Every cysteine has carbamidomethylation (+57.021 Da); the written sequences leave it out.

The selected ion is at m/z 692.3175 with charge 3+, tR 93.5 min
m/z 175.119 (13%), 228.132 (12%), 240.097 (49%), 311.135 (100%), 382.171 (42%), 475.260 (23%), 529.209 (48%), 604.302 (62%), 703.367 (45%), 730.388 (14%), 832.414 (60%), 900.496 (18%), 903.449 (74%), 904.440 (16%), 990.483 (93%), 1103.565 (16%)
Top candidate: [-17.0265]-QQAAM[+15.9949]GSQGNLSAEVEQATR
Confidence in the match: 99%
Also possible: nothing close
Molecular formula: C82H135N27O34S
Calculated mass: 2073.9385 Da
Mass error: -3.8 ppm
Explained intensity: 93%
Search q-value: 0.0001
Observed mass: 2073.931 Da
Order taken from the database: Q1-Q2, G6-N10, Q17-T19
Fragment ions: {"175.119": "y1+", "475.260": "y4+", "604.302": "y5+", "703.367": "y6+", "832.414": "y7+", "903.449": "y8+", "990.483": "y9+", "1103.565": "y10+", "240.097": "b2+", "311.135": "b3+", "382.171": "b4+", "529.209": "b5+", "228.132": "internal-NL"}

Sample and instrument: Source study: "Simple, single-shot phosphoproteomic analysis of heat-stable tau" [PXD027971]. The study covers Macaca mulatta and Rattus norvegicus. Sample details: material: dorsolateral prefrontal cortex; time: 7 years of age; age group: young; extract: heat-stable fraction, total lysate (unenriched). The protein sample was treated with trypsin for digestion. The measurements were made on Q Exactive.